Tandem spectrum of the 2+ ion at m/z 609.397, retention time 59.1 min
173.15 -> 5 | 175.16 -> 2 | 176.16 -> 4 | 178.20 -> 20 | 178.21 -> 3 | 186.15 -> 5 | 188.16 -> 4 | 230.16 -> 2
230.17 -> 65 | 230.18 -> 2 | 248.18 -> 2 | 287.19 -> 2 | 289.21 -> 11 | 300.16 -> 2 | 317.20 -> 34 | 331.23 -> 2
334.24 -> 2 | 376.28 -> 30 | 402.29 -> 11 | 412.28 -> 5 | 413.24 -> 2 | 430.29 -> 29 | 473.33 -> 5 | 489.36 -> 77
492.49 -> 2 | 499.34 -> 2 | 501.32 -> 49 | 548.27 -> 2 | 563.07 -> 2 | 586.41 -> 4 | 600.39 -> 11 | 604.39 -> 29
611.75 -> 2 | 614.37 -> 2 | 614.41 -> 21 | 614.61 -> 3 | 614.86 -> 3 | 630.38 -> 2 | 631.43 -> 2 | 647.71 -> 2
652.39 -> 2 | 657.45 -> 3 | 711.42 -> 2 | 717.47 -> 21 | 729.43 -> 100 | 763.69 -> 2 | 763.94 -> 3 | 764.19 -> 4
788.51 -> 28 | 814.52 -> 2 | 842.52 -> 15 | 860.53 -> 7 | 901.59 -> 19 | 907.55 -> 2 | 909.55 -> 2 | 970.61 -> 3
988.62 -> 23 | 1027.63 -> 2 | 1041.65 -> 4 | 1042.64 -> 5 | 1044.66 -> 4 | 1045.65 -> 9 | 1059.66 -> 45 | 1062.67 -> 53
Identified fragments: cleaved tag 230.17; a1 289.21; int(ALD) 300.16; b1 317.20; y1 376.28; a2 402.29; b2-H2O 412.28; int(LALD) 413.24; b2 430.29; a3 473.33; y2 489.36; b3 501.32; a4 586.41; p-H2O 2+ 600.39; y3 604.39; b4 614.41; b5-H2O 711.42; y4 717.47; b5 729.43; y5 788.51; a6 814.52; b6 842.52; y6 901.59
Shortlist: {"(tmt)-SLALDLK(tmt)": "99%"}
Formula: C50[13C]8H102N10[15N]2O15
Theoretical neutral mass: 1216.7797 Da
Backbone bonds with an ion: 6 of 6
Residues the ladder does not order: none

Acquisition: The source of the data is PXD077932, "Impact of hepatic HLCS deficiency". In terms of species, the sample is from Mus musculus. Conditions of this sample: run type: fraction series; material: liver; genotype: Hlcs floxed; time: 24 h fasted; tmt mix: eGFP-injected control and iCre-injected Hlcs liver knockout; fraction: 10. Proteolysis was carried out with trypsin. MS/MS on Orbitrap Fusion Lumos, fragmentation by HCD.